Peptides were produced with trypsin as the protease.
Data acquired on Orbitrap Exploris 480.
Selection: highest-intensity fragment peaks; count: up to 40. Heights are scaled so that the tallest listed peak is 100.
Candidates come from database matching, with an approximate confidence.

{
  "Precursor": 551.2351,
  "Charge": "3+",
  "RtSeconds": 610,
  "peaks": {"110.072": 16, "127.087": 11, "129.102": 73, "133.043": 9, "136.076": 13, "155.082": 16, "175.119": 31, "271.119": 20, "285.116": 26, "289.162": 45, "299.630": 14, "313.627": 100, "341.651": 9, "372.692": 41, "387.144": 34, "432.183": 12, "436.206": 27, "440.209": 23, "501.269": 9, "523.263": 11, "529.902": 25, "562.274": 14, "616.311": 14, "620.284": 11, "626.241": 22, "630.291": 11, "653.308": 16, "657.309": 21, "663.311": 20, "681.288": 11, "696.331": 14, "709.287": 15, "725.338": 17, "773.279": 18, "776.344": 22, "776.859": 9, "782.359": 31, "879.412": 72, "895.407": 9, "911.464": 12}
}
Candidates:
- C[+57.0215]RDHGM[+15.9949]PGYNSWR [99%]
Modifications: carbamidomethylation on C1 and oxidation on M6; Monoisotopic mass: 1650.6780 Da; Mass error: +3.3 ppm; Share of listed intensity explained: 53%; Backbone bonds with an ion: 7 of 12; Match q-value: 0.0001; Order not fixed by the main ion series: C1-H4, N10-W12
Annotation:
110.072  Imm-H
127.087  int. PG-CO
133.043  a1
136.076  Imm-Y
155.082  int. PG
175.119  y1
285.116  b4^2
313.627  b5^2
387.144  b6^2
440.209  y7^2
529.902  parent-CH4SO^3
562.274  y4
626.241  b5
709.287  b6-CH4SO
725.338  y5
773.279  b6
782.359  y6
879.412  y7